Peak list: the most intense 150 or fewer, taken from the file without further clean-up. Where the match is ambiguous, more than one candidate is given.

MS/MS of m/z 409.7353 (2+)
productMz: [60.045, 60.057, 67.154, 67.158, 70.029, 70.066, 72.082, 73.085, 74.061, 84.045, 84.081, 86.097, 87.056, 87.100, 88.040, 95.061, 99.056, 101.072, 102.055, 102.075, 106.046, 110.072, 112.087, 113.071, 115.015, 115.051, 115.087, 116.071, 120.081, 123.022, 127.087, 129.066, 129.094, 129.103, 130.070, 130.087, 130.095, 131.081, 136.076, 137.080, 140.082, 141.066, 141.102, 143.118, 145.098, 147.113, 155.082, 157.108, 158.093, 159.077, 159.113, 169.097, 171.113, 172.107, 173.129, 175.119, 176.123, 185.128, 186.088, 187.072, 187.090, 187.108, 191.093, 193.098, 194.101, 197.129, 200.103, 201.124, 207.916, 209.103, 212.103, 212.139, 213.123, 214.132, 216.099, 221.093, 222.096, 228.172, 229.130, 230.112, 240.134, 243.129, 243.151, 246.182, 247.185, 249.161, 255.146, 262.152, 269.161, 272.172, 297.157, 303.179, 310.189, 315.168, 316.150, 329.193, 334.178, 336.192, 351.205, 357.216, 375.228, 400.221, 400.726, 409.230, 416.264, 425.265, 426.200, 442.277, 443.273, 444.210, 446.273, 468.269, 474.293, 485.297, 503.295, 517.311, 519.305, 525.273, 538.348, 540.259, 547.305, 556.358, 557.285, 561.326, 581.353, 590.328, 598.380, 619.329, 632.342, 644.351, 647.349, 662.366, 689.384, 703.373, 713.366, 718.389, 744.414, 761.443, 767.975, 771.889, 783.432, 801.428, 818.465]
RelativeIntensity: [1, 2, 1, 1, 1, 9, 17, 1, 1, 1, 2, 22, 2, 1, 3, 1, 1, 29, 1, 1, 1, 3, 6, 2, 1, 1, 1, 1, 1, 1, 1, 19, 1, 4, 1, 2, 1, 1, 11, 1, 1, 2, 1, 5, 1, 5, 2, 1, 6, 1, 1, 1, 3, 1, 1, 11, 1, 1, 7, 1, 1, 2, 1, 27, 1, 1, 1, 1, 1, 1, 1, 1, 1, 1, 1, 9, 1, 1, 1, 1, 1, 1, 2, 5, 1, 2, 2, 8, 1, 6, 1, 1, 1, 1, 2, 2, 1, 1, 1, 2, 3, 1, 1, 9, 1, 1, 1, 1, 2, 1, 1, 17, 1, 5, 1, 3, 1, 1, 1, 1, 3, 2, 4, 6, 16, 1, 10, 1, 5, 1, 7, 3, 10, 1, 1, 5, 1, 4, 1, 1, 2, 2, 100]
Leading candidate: GYLGRPR (95%)
Modified residues: none
Chemical formula: C36H59N13O9
Calculated monoisotopic mass: 817.4559 Da
Protein's organism: Streptomyces rimosus
Precursor neutral mass: 817.456 Da
Labelled peaks:
- Imm-P, 70.066
- Imm-L/I, 86.097
- Imm-L/I iso1, 87.100
- Imm-R-NH3, 112.087
- Imm-Y, 136.076
- Imm-Y iso1, 137.080
- y1-H2O, 157.108
- y1-NH3, 158.093
- y1, 175.119
- y1 iso1, 176.123
- a2, 193.098
- a2 iso1, 194.101
- b2, 221.093
- b2 iso1, 222.096
- y4 2+, 243.151
- y2-NH3, 255.146
- y2, 272.172
- b3, 334.178
- prec-H2O 2+, 400.726
- y4-NH3, 468.269
- y4, 485.297
- a5, 519.305
- b5, 547.305
- y5-NH3, 581.353
- y5, 598.380
- b6, 644.351
- y6-NH3, 744.414
- y6, 761.443
- prec, 818.465

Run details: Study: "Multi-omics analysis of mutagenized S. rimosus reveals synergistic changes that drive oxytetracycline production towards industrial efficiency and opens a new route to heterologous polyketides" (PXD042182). Source organism: Streptomyces rimosus subsp. rimosus. Conditions of this sample: material: cells. Digest: trypsin. Instrument used: Q Exactive HF. Peaks come from MaxQuant's processed lists, in which most multiply charged fragments are given as 1+.